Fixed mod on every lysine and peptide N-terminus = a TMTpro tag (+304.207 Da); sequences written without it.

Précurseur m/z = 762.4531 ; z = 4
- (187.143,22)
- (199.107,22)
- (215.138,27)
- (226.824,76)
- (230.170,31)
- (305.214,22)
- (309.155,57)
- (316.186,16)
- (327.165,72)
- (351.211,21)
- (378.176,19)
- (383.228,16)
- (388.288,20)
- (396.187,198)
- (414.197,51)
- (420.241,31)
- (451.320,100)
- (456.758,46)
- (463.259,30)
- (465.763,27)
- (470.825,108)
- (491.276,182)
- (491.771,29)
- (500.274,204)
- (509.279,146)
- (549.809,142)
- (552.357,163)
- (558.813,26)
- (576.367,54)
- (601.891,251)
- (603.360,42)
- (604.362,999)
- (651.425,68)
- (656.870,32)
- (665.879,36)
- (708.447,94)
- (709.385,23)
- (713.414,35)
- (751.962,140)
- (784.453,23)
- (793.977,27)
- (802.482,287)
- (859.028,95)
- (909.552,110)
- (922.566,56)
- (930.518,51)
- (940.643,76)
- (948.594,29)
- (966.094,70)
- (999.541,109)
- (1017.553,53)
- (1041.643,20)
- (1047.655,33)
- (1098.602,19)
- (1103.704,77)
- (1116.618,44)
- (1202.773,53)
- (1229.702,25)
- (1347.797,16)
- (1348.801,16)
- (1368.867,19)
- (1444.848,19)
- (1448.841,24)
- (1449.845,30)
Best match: DAIPTQSVLTITSNVVYGKK (99%)
Elemental formula: C119[13C]21H235N27[15N]6O40; Monoisotopic mass: 3045.7896 Da; Error: -2.1 ppm; Explained intensity: 71%; Order not fixed by the main ion series: P4-Q6, G18-K19
Interpreted peaks: 187.143 is int(LT-CO), 199.107 is int(PT), 215.138 is int(LT), 305.214 is cleaved tag, 309.155 is int(PTQ-H2O), 316.186 is int(TIT), 327.165 is int(PTQ), 383.228 is int(AIPT), 414.197 is int(PTQS), 420.241 is b1, 451.320 is y1, 470.825 is y3²⁺, 491.276 is b2, 552.357 is y4²⁺, 576.367 is a3, 601.891 is y5²⁺, 604.362 is b3, 651.425 is y6²⁺, 708.447 is y7²⁺, 751.962 is y8²⁺, 784.453 is b5-H2O, 793.977 is y9-NH3²⁺, 802.482 is y9²⁺, 859.028 is y10²⁺, 909.552 is y11²⁺, 930.518 is b6, 940.643 is y3, 966.094 is y12²⁺, 999.541 is b7-H2O, 1017.553 is b7, 1098.602 is b8-H2O, 1103.704 is y4, 1116.618 is b8, 1202.773 is y5, 1229.702 is b9

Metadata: Peptides were generated by digestion with trypsin. Recorded on Orbitrap Fusion Lumos.